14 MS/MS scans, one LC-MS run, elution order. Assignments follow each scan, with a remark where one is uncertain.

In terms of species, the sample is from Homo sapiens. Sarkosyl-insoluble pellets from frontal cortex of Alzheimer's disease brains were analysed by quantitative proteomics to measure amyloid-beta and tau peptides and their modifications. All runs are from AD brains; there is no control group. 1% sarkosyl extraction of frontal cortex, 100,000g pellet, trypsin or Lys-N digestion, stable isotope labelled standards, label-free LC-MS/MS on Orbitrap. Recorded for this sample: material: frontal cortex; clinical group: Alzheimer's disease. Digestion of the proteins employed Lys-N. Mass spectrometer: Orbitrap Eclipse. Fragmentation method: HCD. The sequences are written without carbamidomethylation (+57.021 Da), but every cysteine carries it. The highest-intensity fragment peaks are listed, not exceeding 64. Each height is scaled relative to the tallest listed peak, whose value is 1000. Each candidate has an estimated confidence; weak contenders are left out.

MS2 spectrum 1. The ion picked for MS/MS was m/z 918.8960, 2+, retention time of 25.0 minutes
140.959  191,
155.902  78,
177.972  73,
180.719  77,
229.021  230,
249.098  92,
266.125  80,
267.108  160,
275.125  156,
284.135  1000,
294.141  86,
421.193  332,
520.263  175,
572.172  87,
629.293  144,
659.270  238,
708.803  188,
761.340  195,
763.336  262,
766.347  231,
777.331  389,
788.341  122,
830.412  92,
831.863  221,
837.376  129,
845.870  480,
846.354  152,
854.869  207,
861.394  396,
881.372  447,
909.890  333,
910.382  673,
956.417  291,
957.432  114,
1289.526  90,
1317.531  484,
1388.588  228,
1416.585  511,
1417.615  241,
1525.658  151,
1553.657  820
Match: KSWEDNQQGDEALDTT
Est. probability: 60%
Close rivals: something unlisted (confidence 40%)
Fragment annotation:
y5: 520.263
b11 2+: 659.270
prec-H2O 2+: 909.890
prec-NH3 2+: 910.382
y12-NH3: 1289.526
b11: 1317.531
b12: 1388.588

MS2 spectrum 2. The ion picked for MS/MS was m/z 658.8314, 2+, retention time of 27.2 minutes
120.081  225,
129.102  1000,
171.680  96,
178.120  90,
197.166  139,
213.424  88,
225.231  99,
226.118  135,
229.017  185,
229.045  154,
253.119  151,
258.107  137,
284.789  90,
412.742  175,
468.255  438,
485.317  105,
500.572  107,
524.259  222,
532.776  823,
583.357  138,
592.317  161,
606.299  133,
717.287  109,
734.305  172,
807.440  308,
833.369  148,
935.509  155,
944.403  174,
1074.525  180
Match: KNIQVSHQEFS
Est. probability: 99%
Elemental formula: C57H89N17O19 | Calculated monoisotopic mass: 1315.6521 Da | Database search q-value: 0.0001 | Order taken from the database: K1-N2, I3-Q4, S6-H7, F10-S11
Fragment annotation:
F immonium: 120.081
b2-NH3: 226.118
y2: 253.119
internal QE: 258.107
b8 2+: 468.255
b9-NH3 2+: 524.259
b9 2+: 532.776
b5: 583.357
y6-NH3: 717.287
y6: 734.305
b7: 807.440
y7: 833.369
b8: 935.509
y8-NH3: 944.403
y9: 1074.525

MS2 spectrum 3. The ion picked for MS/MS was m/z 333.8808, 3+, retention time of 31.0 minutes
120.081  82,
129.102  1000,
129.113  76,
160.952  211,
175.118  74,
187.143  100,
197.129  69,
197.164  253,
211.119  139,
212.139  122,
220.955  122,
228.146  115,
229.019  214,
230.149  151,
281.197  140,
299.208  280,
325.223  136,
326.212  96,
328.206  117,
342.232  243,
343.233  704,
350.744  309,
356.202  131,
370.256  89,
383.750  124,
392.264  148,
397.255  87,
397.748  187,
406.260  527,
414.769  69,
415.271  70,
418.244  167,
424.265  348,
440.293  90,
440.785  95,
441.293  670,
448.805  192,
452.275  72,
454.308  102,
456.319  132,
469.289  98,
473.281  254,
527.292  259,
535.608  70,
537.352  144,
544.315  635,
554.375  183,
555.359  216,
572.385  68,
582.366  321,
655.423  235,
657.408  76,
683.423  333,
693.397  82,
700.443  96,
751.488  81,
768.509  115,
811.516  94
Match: KTLLARQIG
Est. probability: 99%
Elemental formula: C44H82N14O12 | Calculated monoisotopic mass: 998.6237 Da | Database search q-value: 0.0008 | Order taken from the database: K1-T2, I8-G9
Fragment annotation:
R immonium: 129.113
b2-H2O: 212.139
b2: 230.149
b3-H2O: 325.223
b3-NH3: 326.212
prec-NH3 3+: 328.206
b6 2+: 342.232
b3: 343.233
internal ARQ: 356.202
b7-H2O 2+: 397.255
b7-NH3 2+: 397.748
b7 2+: 406.260
b4: 456.319
internal LARQ: 469.289
y4: 473.281
y5-NH3: 527.292
y5: 544.315
y6: 657.408
b7: 811.516

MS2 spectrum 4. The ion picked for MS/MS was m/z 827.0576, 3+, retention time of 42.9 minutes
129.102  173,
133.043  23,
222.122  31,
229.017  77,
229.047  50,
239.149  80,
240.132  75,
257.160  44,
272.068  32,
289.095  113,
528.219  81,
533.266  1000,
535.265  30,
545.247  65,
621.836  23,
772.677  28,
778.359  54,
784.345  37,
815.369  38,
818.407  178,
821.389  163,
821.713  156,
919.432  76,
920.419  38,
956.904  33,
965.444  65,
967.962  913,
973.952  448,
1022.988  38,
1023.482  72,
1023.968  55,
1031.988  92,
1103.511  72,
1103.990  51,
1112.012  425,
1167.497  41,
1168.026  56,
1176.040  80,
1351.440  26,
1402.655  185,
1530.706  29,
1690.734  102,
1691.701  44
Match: KQCQPSDTVCASVRITDPSSSR
Est. probability: 90%
Elemental formula: C98H167N33O38S2 | Calculated monoisotopic mass: 2478.1591 Da | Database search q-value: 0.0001 | Order taken from the database: S6-D7, T8-D17, P18-R22
Fragment annotation:
C(cam) immonium: 133.043
b2-H2O: 239.149
b2-NH3: 240.132
b2: 257.160
internal QC: 289.095
b4-NH3: 528.219
y5: 533.266
b4: 545.247
y15 2+: 818.407
prec-NH3 3+: 821.389
y17 2+: 919.432
b17-NH3 2+: 965.444
y18 2+: 967.962
b17 2+: 973.952
y19-H2O 2+: 1022.988
y19-NH3 2+: 1023.482
y19 2+: 1031.988
y20 2+: 1112.012
y21 2+: 1176.040

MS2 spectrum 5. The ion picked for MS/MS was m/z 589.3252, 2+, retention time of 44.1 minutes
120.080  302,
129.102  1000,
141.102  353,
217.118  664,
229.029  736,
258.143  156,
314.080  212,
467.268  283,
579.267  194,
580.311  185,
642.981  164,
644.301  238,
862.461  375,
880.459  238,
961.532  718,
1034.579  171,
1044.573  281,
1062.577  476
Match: KEKIFSEVTP
Est. probability: 90%
Elemental formula: C54H88N12O17 | Calculated monoisotopic mass: 1176.6390 Da | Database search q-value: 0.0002 | Order taken from the database: K1-E2, K3-E7
Fragment annotation:
F immonium: 120.080
y2: 217.118
b2: 258.143
prec-H2O 2+: 580.311
b7: 862.461
b8: 961.532
a9: 1034.579
b9-H2O: 1044.573
b9: 1062.577

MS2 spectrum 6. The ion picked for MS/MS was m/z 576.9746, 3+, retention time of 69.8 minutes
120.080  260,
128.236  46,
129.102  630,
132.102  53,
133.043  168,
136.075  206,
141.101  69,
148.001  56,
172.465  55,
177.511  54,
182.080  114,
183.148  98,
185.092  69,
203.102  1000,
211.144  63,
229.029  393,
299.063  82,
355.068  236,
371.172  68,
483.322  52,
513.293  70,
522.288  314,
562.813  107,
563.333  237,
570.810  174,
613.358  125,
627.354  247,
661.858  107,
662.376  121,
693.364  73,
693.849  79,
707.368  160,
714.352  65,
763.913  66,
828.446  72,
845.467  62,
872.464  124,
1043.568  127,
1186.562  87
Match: KVSVNERVMPICLPS
Est. probability: 90%
Elemental formula: C74H129N21O22S2 | Calculated monoisotopic mass: 1727.9062 Da | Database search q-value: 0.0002 | Order taken from the database: K1-M9, P14-S15
Fragment annotation:
C(cam) immonium: 133.043
y2-H2O: 185.092
y2: 203.102
b2-NH3: 211.144
internal PIC: 371.172
b9 2+: 522.288
b10 2+: 570.810
b11 2+: 627.354
b12 2+: 707.368
b13 2+: 763.913
b9: 1043.568

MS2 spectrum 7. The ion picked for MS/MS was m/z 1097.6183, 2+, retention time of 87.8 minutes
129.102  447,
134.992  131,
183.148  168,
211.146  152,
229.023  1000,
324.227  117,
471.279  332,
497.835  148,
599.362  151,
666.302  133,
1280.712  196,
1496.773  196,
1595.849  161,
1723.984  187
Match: KIGPILDNSTLQSEVKPILE
Est. probability: 60%
Close rivals: something unlisted (confidence 40%)
Fragment annotation:
internal PIL: 324.227
y4: 471.279
b12: 1280.712
b14: 1496.773
b15: 1595.849

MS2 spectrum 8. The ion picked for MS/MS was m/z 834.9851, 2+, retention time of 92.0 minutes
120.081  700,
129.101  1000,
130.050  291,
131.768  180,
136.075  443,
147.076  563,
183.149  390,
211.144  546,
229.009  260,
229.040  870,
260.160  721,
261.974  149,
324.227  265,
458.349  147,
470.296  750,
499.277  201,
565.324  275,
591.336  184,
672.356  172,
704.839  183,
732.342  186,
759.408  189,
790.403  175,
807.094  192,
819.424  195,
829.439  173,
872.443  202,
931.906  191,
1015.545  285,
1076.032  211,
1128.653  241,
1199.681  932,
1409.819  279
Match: KLQLYGPTNIAPIIQ
Est. probability: 90%
Elemental formula: C78H129N19O21 | Calculated monoisotopic mass: 1667.9610 Da | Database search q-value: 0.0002 | Order taken from the database: K1-N9, P12-I13
Fragment annotation:
y1-NH3: 130.050
Y immonium: 136.075
y1: 147.076
internal PI-CO: 183.149
internal PI: 211.144
y2: 260.160
internal PII: 324.227
y4: 470.296
b9-H2O 2+: 499.277
b11-H2O 2+: 591.336
b9: 1015.545
b10: 1128.653
b11: 1199.681
b13: 1409.819

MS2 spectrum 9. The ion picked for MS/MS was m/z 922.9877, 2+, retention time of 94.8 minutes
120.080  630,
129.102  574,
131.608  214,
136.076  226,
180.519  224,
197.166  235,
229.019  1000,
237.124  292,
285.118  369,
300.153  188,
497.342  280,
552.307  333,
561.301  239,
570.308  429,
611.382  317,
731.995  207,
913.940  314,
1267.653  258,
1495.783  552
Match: KLAALNPESNTAGLDIFA
Est. probability: 90%
Elemental formula: C82H133N21O27 | Calculated monoisotopic mass: 1843.9680 Da | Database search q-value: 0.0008 | Order taken from the database: K1-L5, P7-T11, A12-G13, L14-D15, F17-A18
Fragment annotation:
F immonium: 120.080
y2: 237.124
b5: 497.342
b11-H2O 2+: 561.301
b11 2+: 570.308
b6: 611.382
b13: 1267.653
b15: 1495.783

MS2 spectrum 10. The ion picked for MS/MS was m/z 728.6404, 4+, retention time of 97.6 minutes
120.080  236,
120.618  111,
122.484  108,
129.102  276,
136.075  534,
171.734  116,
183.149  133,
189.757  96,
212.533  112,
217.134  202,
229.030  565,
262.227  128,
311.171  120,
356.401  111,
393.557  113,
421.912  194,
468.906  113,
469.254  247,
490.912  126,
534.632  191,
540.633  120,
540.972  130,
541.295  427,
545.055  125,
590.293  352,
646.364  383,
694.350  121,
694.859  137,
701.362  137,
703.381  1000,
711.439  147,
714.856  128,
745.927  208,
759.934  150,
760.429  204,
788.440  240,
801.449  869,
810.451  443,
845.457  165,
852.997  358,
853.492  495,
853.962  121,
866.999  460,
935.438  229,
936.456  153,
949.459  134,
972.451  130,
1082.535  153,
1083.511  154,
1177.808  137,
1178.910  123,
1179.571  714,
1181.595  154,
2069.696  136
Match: KRAAAPDRTNPLNITLPFSFIDYYK
Est. probability: 90%
Elemental formula: C135H207N35O37 | Calculated monoisotopic mass: 2910.5392 Da | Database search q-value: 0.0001 | Order taken from the database: K1-N10, S19-F20, I21-K25
Fragment annotation:
F immonium: 120.080
y1-H2O: 129.102
Y immonium: 136.075
internal AAAP: 311.171
b11 3+: 393.557
b13 3+: 469.254
b15 3+: 540.633
b15 3+ M+1: 540.972
b10 2+: 541.295
y9 2+: 590.293
b12 2+: 646.364
y5: 701.362
b13 2+: 703.381
b14 2+: 759.934
b14 2+ M+1: 760.429
b15-H2O 2+: 801.449
b15 2+: 810.451
b16 2+: 866.999
y7: 935.438
y8: 1082.535
y9: 1179.571

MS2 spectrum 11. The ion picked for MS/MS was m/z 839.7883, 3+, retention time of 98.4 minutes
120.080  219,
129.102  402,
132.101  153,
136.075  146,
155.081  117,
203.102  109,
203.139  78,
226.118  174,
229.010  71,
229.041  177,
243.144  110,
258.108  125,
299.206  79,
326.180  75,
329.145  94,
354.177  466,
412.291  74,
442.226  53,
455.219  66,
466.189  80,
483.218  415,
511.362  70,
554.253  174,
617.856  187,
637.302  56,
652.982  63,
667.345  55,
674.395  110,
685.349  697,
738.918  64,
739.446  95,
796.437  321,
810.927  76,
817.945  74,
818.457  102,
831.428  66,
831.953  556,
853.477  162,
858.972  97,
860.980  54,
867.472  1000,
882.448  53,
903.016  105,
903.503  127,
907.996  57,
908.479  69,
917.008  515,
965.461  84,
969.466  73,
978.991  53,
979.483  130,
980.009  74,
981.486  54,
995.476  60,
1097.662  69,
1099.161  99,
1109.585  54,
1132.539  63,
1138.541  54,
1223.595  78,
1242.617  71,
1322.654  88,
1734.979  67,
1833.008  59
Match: KAVLVDLSGTLHIEDAAVPGAQEAL
Est. probability: 99%
Elemental formula: C111H185N29O37 | Calculated monoisotopic mass: 2516.3486 Da | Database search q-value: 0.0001 | Order taken from the database: K1-V3, D6-L11, P19-E23
Fragment annotation:
y1: 132.101
internal PG: 155.081
y2: 203.139
internal PGA: 226.118
internal QE: 258.108
b3: 299.206
internal AQE: 329.145
internal PGAQ: 354.177
b4: 412.291
y4-H2O: 442.226
internal PGAQE: 483.218
b5: 511.362
internal PGAQEA: 554.253
b12 2+: 617.856
y7-H2O: 667.345
b13 2+: 674.395
y7: 685.349
b14 2+: 738.918
b15 2+: 796.437
b16 2+: 831.953
b17 2+: 867.472
b18-H2O 2+: 907.996
y10-H2O: 908.479
b18 2+: 917.008
y20-NH3 2+: 995.476
b11: 1097.662
b18: 1833.008

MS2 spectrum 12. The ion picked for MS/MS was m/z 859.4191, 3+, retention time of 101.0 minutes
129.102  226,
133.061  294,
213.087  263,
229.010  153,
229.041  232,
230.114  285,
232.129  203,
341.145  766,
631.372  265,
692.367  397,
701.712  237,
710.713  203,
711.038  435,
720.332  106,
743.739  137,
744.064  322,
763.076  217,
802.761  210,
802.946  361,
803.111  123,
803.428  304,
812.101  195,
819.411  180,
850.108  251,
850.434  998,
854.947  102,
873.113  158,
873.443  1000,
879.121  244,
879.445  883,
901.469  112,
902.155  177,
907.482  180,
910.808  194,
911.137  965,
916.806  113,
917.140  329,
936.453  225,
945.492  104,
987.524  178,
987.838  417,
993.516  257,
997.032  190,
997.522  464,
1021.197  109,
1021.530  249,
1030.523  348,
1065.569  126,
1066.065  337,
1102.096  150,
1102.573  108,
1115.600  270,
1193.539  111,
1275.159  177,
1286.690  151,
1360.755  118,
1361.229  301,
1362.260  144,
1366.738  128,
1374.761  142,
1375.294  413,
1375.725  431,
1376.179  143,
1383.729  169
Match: KIETDYWPCPPSLAVVETEWR
Est. probability: 90%
Elemental formula: C118H174N28O35S | Calculated monoisotopic mass: 2575.2417 Da | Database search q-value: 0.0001 | Order taken from the database: K1-W7, P8-C9, P11-S12, L13-V15, E17-R21
Fragment annotation:
y12 2+: 692.367
y5: 720.332
y6: 819.411
b15 2+: 879.445
b7: 936.453
y9: 1102.573
b9: 1193.539
y11: 1286.690
y12: 1383.729

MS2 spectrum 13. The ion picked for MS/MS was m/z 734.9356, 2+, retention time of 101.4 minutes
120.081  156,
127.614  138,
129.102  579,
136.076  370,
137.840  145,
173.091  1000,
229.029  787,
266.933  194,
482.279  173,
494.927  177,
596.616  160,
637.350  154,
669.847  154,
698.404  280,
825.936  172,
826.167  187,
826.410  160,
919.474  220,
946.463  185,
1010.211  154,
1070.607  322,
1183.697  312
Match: KEVDILISTALIPG
Est. probability: 90%
Elemental formula: C67H117N15O21 | Calculated monoisotopic mass: 1467.8548 Da | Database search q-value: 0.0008 | Order taken from the database: K1-L6, I7-A10, P13-G14
Fragment annotation:
y2: 173.091
b6: 698.404
b10: 1070.607
b11: 1183.697

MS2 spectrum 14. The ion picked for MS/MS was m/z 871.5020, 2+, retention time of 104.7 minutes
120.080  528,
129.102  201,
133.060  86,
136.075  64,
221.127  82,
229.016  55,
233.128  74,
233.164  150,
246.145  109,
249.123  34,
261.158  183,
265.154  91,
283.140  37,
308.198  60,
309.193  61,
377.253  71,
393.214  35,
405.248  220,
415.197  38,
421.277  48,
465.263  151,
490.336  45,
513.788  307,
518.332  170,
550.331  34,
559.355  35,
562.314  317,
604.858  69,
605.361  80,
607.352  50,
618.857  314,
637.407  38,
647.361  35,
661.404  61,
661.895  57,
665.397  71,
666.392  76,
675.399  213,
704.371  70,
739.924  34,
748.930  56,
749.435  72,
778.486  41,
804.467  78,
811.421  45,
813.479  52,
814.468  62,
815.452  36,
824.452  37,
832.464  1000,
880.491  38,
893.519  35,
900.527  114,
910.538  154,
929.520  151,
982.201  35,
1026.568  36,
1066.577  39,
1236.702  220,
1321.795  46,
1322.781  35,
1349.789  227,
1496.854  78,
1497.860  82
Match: KGPGPLGPGAPPPLLFLN
Est. probability: 99%
Elemental formula: C84H132N20O20 | Calculated monoisotopic mass: 1740.9927 Da | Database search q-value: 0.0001 | Order taken from the database: K1-L6, P8-A10
Fragment annotation:
F immonium: 120.080
y1: 133.060
internal LF-CO: 233.164
y2: 246.145
internal LF: 261.158
internal GPGA: 283.140
internal PPL: 308.198
y3: 393.214
internal PPPL: 405.248
internal PPLL: 421.277
b11 2+: 465.263
b12 2+: 513.788
internal PPPLL: 518.332
b6: 550.331
b13 2+: 562.314
b7: 607.352
b14 2+: 618.857
internal PPPLLF: 665.397
b15-H2O 2+: 666.392
b15 2+: 675.399
b16-H2O 2+: 739.924
b16 2+: 748.930
b16 2+ M+1: 749.435
a10: 804.467
y7: 813.479
b10: 832.464
y8-NH3: 893.519
y8: 910.538
b11: 929.520
b12: 1026.568
b14: 1236.702
a15: 1321.795
b15: 1349.789
b16: 1496.854
b16 M+1: 1497.860